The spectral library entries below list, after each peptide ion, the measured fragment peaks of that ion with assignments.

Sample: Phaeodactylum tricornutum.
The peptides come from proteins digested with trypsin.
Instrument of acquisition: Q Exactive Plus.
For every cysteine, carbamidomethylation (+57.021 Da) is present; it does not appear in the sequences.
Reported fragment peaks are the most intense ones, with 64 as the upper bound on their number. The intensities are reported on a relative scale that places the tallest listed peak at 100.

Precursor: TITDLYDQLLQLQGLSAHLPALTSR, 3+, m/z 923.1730
m/z: 193.096; Int: 12 / m/z: 197.128; Int: 9 (b2-H2O) / m/z: 201.123; Int: 8 (internal LS) / m/z: 213.086; Int: 11 /
m/z: 215.139; Int: 43 (b2) / m/z: 217.080; Int: 12 (internal TD) / m/z: 229.118; Int: 7 (internal DL) / m/z: 242.149; Int: 12 (internal QL) /
m/z: 244.092; Int: 10 (internal DQ) / m/z: 262.151; Int: 8 (y2) / m/z: 264.134; Int: 8 / m/z: 270.108; Int: 7 /
m/z: 292.130; Int: 12 / m/z: 330.165; Int: 18 (internal ITD) / m/z: 349.150; Int: 17 / m/z: 357.177; Int: 14 (internal DQL) /
m/z: 363.199; Int: 11 (y3) / m/z: 392.181; Int: 6 (internal DLY) / m/z: 407.154; Int: 10 (internal YDQ) / m/z: 413.201; Int: 23 (b4-H2O) /
m/z: 420.224; Int: 12 / m/z: 431.213; Int: 21 (b4) / m/z: 448.218; Int: 30 / m/z: 481.781; Int: 9 /
m/z: 520.239; Int: 7 (internal LYDQ) / m/z: 526.282; Int: 9 (b5-H2O) / m/z: 544.292; Int: 7 (b5) / m/z: 561.301; Int: 20 /
m/z: 590.277; Int: 8 / m/z: 611.848; Int: 6 (y12 2+) / m/z: 612.351; Int: 7 (y12 2+ isotope) / m/z: 644.372; Int: 100 (y6) /
m/z: 667.367; Int: 9 (y13-NH3 2+) / m/z: 689.353; Int: 4 (b6-H2O) / m/z: 707.352; Int: 8 (b6) / m/z: 724.369; Int: 9 /
m/z: 732.416; Int: 12 (y14 2+) / m/z: 757.457; Int: 24 (y7) / m/z: 764.449; Int: 6 / m/z: 787.936; Int: 8 (y15-NH3 2+) /
m/z: 796.446; Int: 9 (y15 2+) / m/z: 852.990; Int: 14 (y16 2+) / m/z: 853.495; Int: 17 (y16 2+ isotope) / m/z: 894.518; Int: 21 (y8) /
m/z: 909.528; Int: 12 (y17 2+) / m/z: 962.555; Int: 41 / m/z: 965.044; Int: 6 (y18-NH3 2+) / m/z: 965.548; Int: 20 (y9) /
m/z: 1031.070; Int: 12 (y19 2+) / m/z: 1052.585; Int: 34 (y10) / m/z: 1061.607; Int: 7 / m/z: 1112.617; Int: 17 (y20 2+) /
m/z: 1145.603; Int: 7 / m/z: 1165.662; Int: 10 (y11) / m/z: 1215.704; Int: 10 / m/z: 1222.690; Int: 39 (y12) /
m/z: 1277.199; Int: 6 (y23 2+) / m/z: 1277.692; Int: 12 (y23 2+ isotope) / m/z: 1333.720; Int: 7 (y24 2+) / m/z: 1350.747; Int: 29 (y13) /
m/z: 1427.767; Int: 10 / m/z: 1463.837; Int: 23 (y14) / m/z: 1591.893; Int: 17 (y15) / m/z: 1704.961; Int: 10 (y16)
Est. probability: 0.99

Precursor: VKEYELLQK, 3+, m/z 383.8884
m/z: 84.045; Int: 22 (Imm-E-H2O) / m/z: 84.081; Int: 49 (Imm-K-NH3) / m/z: 86.097; Int: 100 (Imm-L/I) / m/z: 101.071; Int: 12 (Imm-Q) /
m/z: 101.108; Int: 2 (Imm-K) / m/z: 102.055; Int: 21 (Imm-E) / m/z: 110.071; Int: 4 / m/z: 120.081; Int: 13 /
m/z: 129.066; Int: 5 / m/z: 129.102; Int: 48 (y1-H2O) / m/z: 130.050; Int: 4 / m/z: 130.086; Int: 12 (y1-NH3) /
m/z: 131.118; Int: 7 / m/z: 136.076; Int: 27 (Imm-Y) / m/z: 147.113; Int: 18 (y1) / m/z: 175.119; Int: 6 /
m/z: 181.097; Int: 3 / m/z: 195.113; Int: 4 / m/z: 197.128; Int: 3 / m/z: 199.180; Int: 5 (internal LL-CO) /
m/z: 201.123; Int: 3 / m/z: 213.123; Int: 3 / m/z: 215.139; Int: 2 (internal EL-CO) / m/z: 222.123; Int: 2 /
m/z: 225.123; Int: 5 (internal EL-H2O) / m/z: 227.175; Int: 3 (internal LL) / m/z: 228.170; Int: 4 (b2) / m/z: 239.150; Int: 5 /
m/z: 240.134; Int: 12 / m/z: 242.149; Int: 11 (internal LQ) / m/z: 243.133; Int: 2 (internal EL) / m/z: 246.644; Int: 5 /
m/z: 247.107; Int: 5 / m/z: 257.160; Int: 15 (y2-H2O) / m/z: 258.144; Int: 28 (y2-NH3) / m/z: 265.117; Int: 3 (internal EY-CO) /
m/z: 268.128; Int: 4 / m/z: 272.171; Int: 6 / m/z: 275.103; Int: 4 (internal EY-H2O) / m/z: 275.171; Int: 11 (y2) /
m/z: 286.139; Int: 4 / m/z: 288.655; Int: 3 / m/z: 293.112; Int: 5 (internal EY) / m/z: 329.187; Int: 2 /
m/z: 339.202; Int: 4 (b3-H2O) / m/z: 353.218; Int: 4 / m/z: 355.235; Int: 2 (internal LLQ) / m/z: 357.214; Int: 4 (b3) /
m/z: 376.238; Int: 2 / m/z: 388.257; Int: 16 (y3) / m/z: 393.213; Int: 4 / m/z: 404.140; Int: 2 /
m/z: 421.207; Int: 2 (internal KEY) / m/z: 422.156; Int: 3 (internal EYE) / m/z: 441.237; Int: 2 / m/z: 449.202; Int: 5 /
m/z: 468.245; Int: 3 / m/z: 501.339; Int: 9 (y4) / m/z: 520.275; Int: 2 (b4) / m/z: 550.250; Int: 5 (internal KEYE) /
m/z: 578.244; Int: 4 / m/z: 612.373; Int: 2 (y5-H2O) / m/z: 649.318; Int: 3 (b5) / m/z: 793.442; Int: 2 (y6)
Est. probability: 0.99

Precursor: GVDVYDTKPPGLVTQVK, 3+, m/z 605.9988
m/z: 129.102; Int: 100 (a2) / m/z: 130.086; Int: 5 (y1-NH3) / m/z: 136.075; Int: 27 (Imm-Y) / m/z: 143.117; Int: 9 /
m/z: 147.112; Int: 8 (y1) / m/z: 155.117; Int: 4 / m/z: 157.096; Int: 31 (b2) / m/z: 159.076; Int: 5 /
m/z: 159.091; Int: 9 / m/z: 173.128; Int: 8 / m/z: 175.118; Int: 9 / m/z: 183.148; Int: 11 /
m/z: 185.091; Int: 6 / m/z: 187.107; Int: 28 (internal VD-CO) / m/z: 199.180; Int: 14 / m/z: 210.086; Int: 8 /
m/z: 211.143; Int: 8 / m/z: 212.138; Int: 7 (internal TK-H2O) / m/z: 215.101; Int: 9 (internal VD) / m/z: 227.175; Int: 4 /
m/z: 228.097; Int: 17 / m/z: 230.114; Int: 4 (internal TQ) / m/z: 230.149; Int: 16 (internal TK) / m/z: 244.164; Int: 7 /
m/z: 246.107; Int: 4 / m/z: 246.179; Int: 4 (y2) / m/z: 268.163; Int: 4 (internal PGL) / m/z: 272.123; Int: 40 (b3) /
m/z: 279.096; Int: 9 (internal YD) / m/z: 313.185; Int: 5 / m/z: 327.165; Int: 6 / m/z: 331.196; Int: 4 /
m/z: 341.180; Int: 6 / m/z: 343.196; Int: 8 / m/z: 380.143; Int: 6 (internal YDT) / m/z: 421.258; Int: 5 (y8 2+) /
m/z: 460.707; Int: 6 / m/z: 464.285; Int: 6 (internal PPGLV) / m/z: 469.785; Int: 25 (y9 2+) / m/z: 475.286; Int: 7 (y4) /
m/z: 492.706; Int: 24 / m/z: 503.291; Int: 26 / m/z: 511.322; Int: 9 / m/z: 520.326; Int: 12 /
m/z: 666.353; Int: 38 / m/z: 685.292; Int: 6 / m/z: 693.391; Int: 4 / m/z: 700.432; Int: 6 /
m/z: 723.400; Int: 6 (y13 2+) / m/z: 736.323; Int: 4 / m/z: 744.458; Int: 6 (y7) / m/z: 792.458; Int: 6 /
m/z: 800.319; Int: 8 / m/z: 823.353; Int: 7 / m/z: 829.512; Int: 10 / m/z: 841.510; Int: 15 (y8) /
m/z: 852.432; Int: 52 / m/z: 887.350; Int: 18 / m/z: 920.406; Int: 11 / m/z: 921.393; Int: 4 /
m/z: 938.562; Int: 70 (y9) / m/z: 965.522; Int: 4 / m/z: 984.403; Int: 10 / m/z: 1052.547; Int: 5
Est. probability: 0.99